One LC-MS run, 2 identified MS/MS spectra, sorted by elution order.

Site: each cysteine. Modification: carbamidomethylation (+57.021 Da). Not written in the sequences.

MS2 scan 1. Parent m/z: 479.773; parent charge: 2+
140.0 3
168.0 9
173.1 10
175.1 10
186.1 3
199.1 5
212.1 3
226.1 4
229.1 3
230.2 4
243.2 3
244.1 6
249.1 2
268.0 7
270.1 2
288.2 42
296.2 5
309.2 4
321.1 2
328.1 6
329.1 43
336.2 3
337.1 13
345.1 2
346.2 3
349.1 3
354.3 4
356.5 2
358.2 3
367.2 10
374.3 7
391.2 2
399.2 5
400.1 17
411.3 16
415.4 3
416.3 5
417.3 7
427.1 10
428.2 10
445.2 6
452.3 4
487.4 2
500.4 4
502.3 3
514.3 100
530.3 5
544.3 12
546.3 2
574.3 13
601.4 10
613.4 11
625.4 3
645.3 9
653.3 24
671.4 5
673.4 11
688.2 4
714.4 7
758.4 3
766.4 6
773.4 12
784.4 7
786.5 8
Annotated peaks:
m/z 175.1: y1
m/z 288.2: y2
m/z 416.3: y3
m/z 544.3: y4
m/z 673.4: y5
m/z 337.1: y5++
m/z 786.5: y6
m/z 173.1: b2
m/z 415.4: b4
m/z 671.4: b6
m/z 784.4: b7
m/z 653.3: b6-H2O
m/z 766.4: b7-H2O
Peptide matches:
  ATLEQQLR - 90%

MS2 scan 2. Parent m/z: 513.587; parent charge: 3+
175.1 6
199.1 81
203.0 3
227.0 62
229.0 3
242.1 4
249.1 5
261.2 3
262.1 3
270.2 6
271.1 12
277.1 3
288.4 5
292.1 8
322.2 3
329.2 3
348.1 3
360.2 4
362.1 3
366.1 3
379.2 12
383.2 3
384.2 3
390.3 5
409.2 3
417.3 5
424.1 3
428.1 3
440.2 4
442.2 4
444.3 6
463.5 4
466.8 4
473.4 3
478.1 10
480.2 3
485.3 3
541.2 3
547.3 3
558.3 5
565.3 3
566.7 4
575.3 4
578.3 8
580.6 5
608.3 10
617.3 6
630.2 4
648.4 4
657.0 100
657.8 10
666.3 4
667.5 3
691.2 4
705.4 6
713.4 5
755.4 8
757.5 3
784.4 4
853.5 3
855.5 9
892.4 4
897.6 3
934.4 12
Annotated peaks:
m/z 175.1: y1
m/z 322.2: y2
m/z 379.2: y3
m/z 608.3: y5
m/z 755.4: y6
m/z 892.4: y7
m/z 575.3: y9++
m/z 657.0: y10++
m/z 713.4: y11++
m/z 227.0: b2
m/z 390.3: b3
m/z 784.4: b6
m/z 199.1: a2
Peptide matches:
  LLYQEHFNDGFR - 98%

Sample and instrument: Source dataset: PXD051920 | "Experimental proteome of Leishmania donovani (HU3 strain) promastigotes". This sample is of Leishmania donovani origin. Deep proteome profiling of Leishmania donovani HU3 promastigotes used for proteogenomic re-annotation of the genome, including new protein-coding genes, N-terminal extensions and post-translational modifications. A single cultured sample was digested by different procedures (S-Trap or in-gel, trypsin or chymotrypsin) and analysed by LC-MS/MS; there are no experimental groups. Proteolysis: trypsin. Instrument = LTQ Orbitrap Velos. Fragment m/z values are accurate only to about 0.5.